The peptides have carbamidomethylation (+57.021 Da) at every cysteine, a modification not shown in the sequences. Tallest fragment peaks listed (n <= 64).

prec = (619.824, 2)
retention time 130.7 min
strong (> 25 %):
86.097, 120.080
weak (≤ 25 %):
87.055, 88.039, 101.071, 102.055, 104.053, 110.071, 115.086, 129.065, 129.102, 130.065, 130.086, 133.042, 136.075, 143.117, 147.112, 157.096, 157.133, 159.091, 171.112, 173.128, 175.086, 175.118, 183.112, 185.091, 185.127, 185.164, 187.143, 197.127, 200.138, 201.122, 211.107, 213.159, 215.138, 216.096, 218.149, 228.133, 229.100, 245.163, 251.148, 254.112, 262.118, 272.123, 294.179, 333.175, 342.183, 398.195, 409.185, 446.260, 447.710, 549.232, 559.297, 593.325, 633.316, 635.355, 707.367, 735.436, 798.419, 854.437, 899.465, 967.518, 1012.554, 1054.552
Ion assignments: y(1) +K at 147.11, y(2) +A at 218.15, y(3) +D at 333.18, y(4) +I at 446.26, y(5) +F at 593.33, y(6) +N at 707.37, y(7) +F at 854.44, y(8) +L at 967.52, y(9) +S at 1054.55, b(2) +SP at 185.09, b(3) +S at 272.12, y(1)-H2O at 129.10, y(1)-NH3 at 130.09, y(2)-H2O at 200.14, y(2)-NH3 at 201.12, b(3)-H2O at 254.11, a(2) at 157.10, internal FN at 262.12, internal FNF at 409.19, immonium L/I at 86.10, immonium N at 87.06, immonium D at 88.04, immonium F at 120.08
Hits:
  SPSLFNFIDAK (99%)
Elemental formula: C58H87N13O17; Calculated mass: 1237.6343 Da; Matched intensity: 56%; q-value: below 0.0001; Source protein: THO complex 1 (THOC1, A0A671XYG0); Observed mass: 1237.633 Da; Stretches of unproven order: S1-P2
Another precursor seems to contribute: LNITYPMLFK, charge 2, m/z 620.34; its peaks: b(2) at 228.13, y(2) at 294.18, y(5) at 635.36, y(6) at 798.42, y(7) at 899.47, y(8) at 1012.55

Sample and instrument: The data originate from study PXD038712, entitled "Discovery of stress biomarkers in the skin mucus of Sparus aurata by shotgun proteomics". The sample was taken from Sparus aurata. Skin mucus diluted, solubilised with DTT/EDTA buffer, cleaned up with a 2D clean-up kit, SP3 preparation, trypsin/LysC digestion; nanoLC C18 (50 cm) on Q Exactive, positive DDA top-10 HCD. Sample details: material: skin mucus; treatment: hypoxia. For digestion, trypsin was used. Which instrument? Q Exactive.